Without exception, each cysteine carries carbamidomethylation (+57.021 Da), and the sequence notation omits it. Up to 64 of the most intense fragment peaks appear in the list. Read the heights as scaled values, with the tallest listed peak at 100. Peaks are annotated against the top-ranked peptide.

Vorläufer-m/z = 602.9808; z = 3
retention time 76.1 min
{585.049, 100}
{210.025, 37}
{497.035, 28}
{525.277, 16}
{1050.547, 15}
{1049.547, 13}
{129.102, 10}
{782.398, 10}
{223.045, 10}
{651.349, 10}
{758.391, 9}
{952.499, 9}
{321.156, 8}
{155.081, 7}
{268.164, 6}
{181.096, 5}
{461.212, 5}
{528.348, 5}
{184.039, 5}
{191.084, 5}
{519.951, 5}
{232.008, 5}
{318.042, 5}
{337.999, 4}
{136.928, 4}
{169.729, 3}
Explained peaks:
525.277,y10²⁺
1050.547,y10 iso1
1049.547,y10
129.102,y1-H2O
782.398,y7
651.349,y6
758.391,b7
952.499,y9
321.156,b6-H2O²⁺
268.164,int(PGL)
461.212,b4
191.084,a2
Best hit: SMKNPTVPGLMSTKGMK
How sure: 90%
Other candidates: nothing close
Mods: none; Theoretical neutral mass: 1805.9202 Da; Mass error: +0.2 ppm; Intensity explained: 34%; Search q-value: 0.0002; Order not fixed by the main ion series: S1-N4, P5-V7, G9-L10, S12-K17

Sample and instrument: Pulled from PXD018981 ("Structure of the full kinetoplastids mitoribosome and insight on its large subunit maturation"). Organisms in this study: Leishmania tarentolae and Trypanosoma cruzi cruzi. Proteolysis: trypsin. Spectra from Q Exactive.